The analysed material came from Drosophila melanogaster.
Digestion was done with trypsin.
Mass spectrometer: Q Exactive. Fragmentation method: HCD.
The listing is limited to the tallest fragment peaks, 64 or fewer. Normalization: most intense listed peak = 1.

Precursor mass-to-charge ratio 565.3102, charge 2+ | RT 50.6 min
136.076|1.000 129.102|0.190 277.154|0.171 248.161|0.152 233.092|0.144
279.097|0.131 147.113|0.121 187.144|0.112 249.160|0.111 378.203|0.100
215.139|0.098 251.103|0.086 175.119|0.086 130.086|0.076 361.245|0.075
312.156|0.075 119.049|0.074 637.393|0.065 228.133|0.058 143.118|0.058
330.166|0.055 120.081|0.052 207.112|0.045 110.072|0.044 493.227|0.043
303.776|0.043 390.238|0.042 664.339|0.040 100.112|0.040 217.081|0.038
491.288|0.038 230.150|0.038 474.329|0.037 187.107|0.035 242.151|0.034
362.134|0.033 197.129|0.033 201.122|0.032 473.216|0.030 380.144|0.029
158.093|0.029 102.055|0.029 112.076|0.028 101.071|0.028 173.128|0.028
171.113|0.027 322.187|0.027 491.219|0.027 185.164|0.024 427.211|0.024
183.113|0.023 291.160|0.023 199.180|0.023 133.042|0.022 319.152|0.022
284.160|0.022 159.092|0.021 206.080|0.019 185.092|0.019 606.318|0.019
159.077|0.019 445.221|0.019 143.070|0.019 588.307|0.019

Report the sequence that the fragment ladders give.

The precursor has m/z 565.3102 and charge 2+, which gives a neutral mass of 1128.606 Da.

y series (read from the C-terminus; start 19.018, water plus a proton):
y1 147.113: +128.095 = K
y2 248.161: +101.048 = T
y3 361.245: +113.084 = L/I
y4 474.329: +113.084 = L/I
y5 637.393: +163.064 = Y
Final y -> MH+: 492.22 = an unread stretch

Here is the b series, read from the N-terminus and starting from a proton (1.007):
b2 279.097: +278.090 = a gap (could be D + Y, or F + M, or M + M(+15.99), in either order)
b3 380.144: +101.047 = T
b4 493.227: +113.083 = L/I

That gives [gap 278.090]TLYLLTK; these steps do not settle the rest. I and L are not distinguished.

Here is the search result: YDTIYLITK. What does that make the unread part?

278.090: YD, 278.090 by calculation
Peptide mass: 1128.607 Da (calculated).

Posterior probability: 0.99
Fragment matches:
147.113	y1
248.161	y2
361.245	y3
474.329	y4
637.393	y5
279.097	b2
380.144	b3
493.227	b4
129.102	y1-H2O
130.086	y1-NH3
230.150	y2-H2O
362.134	b3-H2O
251.103	a2
187.144	TI-CO internal
197.129	TI-H2O internal
215.139	TI internal
217.081	DT internal
249.160	IY-CO internal
277.154	IY internal
312.156	DTI-H2O internal
330.166	DTI internal
378.203	TIY internal
390.238	IYL internal
491.288	TIYL internal
136.076	imm(Y)